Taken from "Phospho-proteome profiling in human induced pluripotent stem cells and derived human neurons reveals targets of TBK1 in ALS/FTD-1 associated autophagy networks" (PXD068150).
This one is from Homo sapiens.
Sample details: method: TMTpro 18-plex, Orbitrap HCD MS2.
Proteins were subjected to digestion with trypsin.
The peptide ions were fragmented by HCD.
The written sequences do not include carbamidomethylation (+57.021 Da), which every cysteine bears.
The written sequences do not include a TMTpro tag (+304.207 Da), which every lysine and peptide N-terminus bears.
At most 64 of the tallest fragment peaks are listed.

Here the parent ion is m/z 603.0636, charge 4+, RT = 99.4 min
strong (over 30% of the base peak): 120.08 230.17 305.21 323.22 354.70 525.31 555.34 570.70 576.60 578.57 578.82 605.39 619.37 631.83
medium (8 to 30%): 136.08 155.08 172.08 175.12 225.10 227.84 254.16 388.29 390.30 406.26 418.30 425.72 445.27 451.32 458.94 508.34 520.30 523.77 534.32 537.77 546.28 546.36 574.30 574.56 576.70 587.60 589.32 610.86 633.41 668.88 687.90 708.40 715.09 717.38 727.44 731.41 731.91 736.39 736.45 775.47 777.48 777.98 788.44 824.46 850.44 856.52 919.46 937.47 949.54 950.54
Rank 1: TNS(+79.97)FNSHQPRPGPPGK 99%
Chemical formula: C90[13C]14H164N27[15N]4O32P
Calculated monoisotopic mass: 2408.2247 Da
Matched intensity: 45%
Backbone bonds with an ion: 11 of 15
Source protein: Serine/threonine-protein kinase LATS2 (LATS2, Q9NRM7)
Species: Homo sapiens
Precursor neutral mass: 2408.225 Da
Fragment annotation:
ion	m/z
y8++	555.34
precursor-H3PO4++++ isotope	578.82
precursor-H3PO4++++	578.57
y9++	619.37
tag ion	305.21
y3	605.39
imm F	120.08
y10++	687.90
y1	451.32
b6-H3PO4	937.47
b3-H3PO4	589.32
b2	520.30
b1	406.26
y2	508.34
b4-H3PO4	736.39
y11++ isotope	731.91
b5-H3PO4	850.44
y12++	788.44
y11++	731.41
y10+++	458.94
y6	856.52
b7-H3PO4++	537.77
y9-NH3++	610.86